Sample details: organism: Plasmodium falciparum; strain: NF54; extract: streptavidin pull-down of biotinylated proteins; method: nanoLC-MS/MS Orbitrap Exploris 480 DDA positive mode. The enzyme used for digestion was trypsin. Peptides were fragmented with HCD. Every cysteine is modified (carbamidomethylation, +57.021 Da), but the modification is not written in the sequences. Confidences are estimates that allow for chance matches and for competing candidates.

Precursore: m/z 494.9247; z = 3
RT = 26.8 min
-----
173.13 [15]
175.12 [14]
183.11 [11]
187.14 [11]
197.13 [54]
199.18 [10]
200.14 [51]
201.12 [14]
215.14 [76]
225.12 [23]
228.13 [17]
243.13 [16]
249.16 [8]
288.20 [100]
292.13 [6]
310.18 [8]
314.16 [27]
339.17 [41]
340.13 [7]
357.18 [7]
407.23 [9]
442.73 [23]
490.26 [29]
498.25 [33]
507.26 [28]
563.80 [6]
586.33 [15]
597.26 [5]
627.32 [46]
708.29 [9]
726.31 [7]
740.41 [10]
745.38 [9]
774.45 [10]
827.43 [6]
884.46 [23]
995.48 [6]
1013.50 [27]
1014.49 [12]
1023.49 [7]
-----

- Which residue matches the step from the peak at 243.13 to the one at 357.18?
  The residue mass of asparagine (N) is 114.04, which matches the gap of 114.05.

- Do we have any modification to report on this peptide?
  Negative.

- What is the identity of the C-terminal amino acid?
  R, that is, arginine.

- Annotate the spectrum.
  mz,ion
175.12,y1
288.20,y2
490.26,y4
627.32,y5
314.16,y5++
740.41,y6
827.43,y7
884.46,y8
442.73,y8++
1013.50,y9
507.26,y9++
563.80,y10++
243.13,b2
357.18,b3
995.48,y9-H2O
498.25,y9-H2O++
225.12,b2-H2O
339.17,b3-H2O
215.14,a2
173.13,internal SI-CO
183.11,internal SI-H2O
200.14,internal LN-CO
201.12,internal SI
228.13,internal LN
340.13,internal HSD

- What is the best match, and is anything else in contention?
  ELNIEGSIHSDLR
Match confidence: very high
Could also be: none close

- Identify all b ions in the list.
  b2 and b3.

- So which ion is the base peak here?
  The ion y2 gives the peak at m/z 288.20; it corresponds to the last 2 residues (LR), charge 1+.

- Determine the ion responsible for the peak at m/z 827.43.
  You are looking at y7 at m/z 827.43, which corresponds to the last 7 residues (SIHSDLR), charge 1+.